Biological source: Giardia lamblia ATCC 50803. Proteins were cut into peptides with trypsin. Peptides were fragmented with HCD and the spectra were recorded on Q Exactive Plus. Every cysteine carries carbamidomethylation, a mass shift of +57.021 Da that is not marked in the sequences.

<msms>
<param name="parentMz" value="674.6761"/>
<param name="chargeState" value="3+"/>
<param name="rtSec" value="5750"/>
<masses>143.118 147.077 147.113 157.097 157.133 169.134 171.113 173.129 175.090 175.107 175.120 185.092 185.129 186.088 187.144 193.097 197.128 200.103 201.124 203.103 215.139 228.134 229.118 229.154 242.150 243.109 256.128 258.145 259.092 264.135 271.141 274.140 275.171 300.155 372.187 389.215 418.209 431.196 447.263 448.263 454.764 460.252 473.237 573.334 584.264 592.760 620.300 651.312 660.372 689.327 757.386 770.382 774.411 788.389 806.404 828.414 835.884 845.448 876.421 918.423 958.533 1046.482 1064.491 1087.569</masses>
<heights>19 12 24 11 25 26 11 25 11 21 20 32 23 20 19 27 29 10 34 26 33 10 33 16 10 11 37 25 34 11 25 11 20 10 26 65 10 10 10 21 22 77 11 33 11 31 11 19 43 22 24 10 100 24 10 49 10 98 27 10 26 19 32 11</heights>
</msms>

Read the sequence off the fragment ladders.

Charge 3+ and m/z 674.6761 put the neutral mass of the precursor at 2021.006 Da.

Here is the y series, read from the C-terminus and starting from water plus a proton (19.018):
y1 147.113: +128.095 = K
y2 275.171: +128.058 = Q
y3 389.215: +114.044 = N
y4 460.252: +71.037 = A
y5 573.334: +113.082 = L/I
y6 660.372: +87.038 = S
y7 774.411: +114.039 = N
y8 845.448: +71.037 = A
y9 958.533: +113.085 = L/I
y10 1087.569: +129.036 = E
Step from the final y ion to the whole peptide (MH+): 934.44 = a gap that this step does not resolve

Here is the b series, read from the N-terminus and starting from a proton (1.007):
b2 203.103: +202.096 = a gap (could be A + M, or T + T, in either order)
b3 274.140: +71.037 = A
b5 473.237: +199.097 = a gap (could be A + Q, in either order)
b6 620.300: +147.063 = F
b8 806.404: +186.104 = a gap (could be S + V, in either order)
b10 1064.491: +258.087 = a gap consistent with E + E

From b 806.404, y 1087.569 and the neutral mass: 129.05 = E

What the steps support is <202.096>A<199.097>F<186.104>EELANSLANQK; they leave the rest open. Read L as L or I.

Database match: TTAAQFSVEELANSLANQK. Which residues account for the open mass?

TT accounts for the 202.096 gap (calc. 202.095).
AQ accounts for the 199.097 gap (calc. 199.096).
SV accounts for the 186.104 gap (calc. 186.100).
The whole peptide comes to 2021.007 Da, against 2021.006 measured.

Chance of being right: 99%
Ions assigned:
mz,ion
147.113,y1
157.133,internal LA-CO
173.129,internal SL-CO
175.107,a2
185.092,b2-H2O
185.129,internal LA
186.088,internal AN
200.103,internal AQ
201.124,internal SL
203.103,b2
229.118,internal VE
243.109,internal NQ
256.128,b3-H2O
258.145,y2-NH3
259.092,internal EE
271.141,internal AAQ
274.140,b3
275.171,y2
372.187,y3-NH3
389.215,y3
418.209,internal AAQF
460.252,y4
473.237,b5
573.334,y5
620.300,b6
660.372,y6
689.327,b7-H2O
757.386,y7-NH3
774.411,y7
788.389,b8-H2O
806.404,b8
828.414,y8-NH3
845.448,y8
918.423,b9-NH3
958.533,y9
1046.482,b10-H2O
1064.491,b10
1087.569,y10